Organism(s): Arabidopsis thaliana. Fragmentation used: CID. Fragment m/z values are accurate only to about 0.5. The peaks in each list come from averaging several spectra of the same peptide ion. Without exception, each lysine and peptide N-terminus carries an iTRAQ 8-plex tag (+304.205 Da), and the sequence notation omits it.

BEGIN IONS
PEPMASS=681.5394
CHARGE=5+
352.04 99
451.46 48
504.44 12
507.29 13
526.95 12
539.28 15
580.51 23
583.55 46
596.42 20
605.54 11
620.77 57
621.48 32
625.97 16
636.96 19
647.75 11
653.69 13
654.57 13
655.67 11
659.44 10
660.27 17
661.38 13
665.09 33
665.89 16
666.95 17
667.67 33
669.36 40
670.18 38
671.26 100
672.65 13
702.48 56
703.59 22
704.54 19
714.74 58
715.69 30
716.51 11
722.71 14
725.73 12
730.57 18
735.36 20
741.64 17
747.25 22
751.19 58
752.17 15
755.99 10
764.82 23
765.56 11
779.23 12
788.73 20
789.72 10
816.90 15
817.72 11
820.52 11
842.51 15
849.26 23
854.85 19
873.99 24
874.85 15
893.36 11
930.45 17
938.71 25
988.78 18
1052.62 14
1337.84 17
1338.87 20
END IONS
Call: TTYGDPLIYVTENGFSTPGDEDFEK
Estimated confidence: high
Formula: C139[13C]14H227N33[15N]2O52 | Theoretical neutral mass: 3402.6605 Da | Share of listed intensity explained: 23% | Source protein: Myrosinase 1 (TGG1, P37702) | Protein's organism: Arabidopsis thaliana
Fragment matches: y_1 at 451.46, y_2 at 580.51, y_11 2+ at 788.73, y_12 2+ at 816.90, y_13 2+ at 873.99, y_14 2+ at 938.71, b_2 at 507.29, b_7 at 1052.62, b_8 2+ at 583.55, b_9 2+ at 665.09, b_15 2+ at 988.78, b_10 2+ or y_10 2+ at 714.74, y_4 or b_5 at 842.51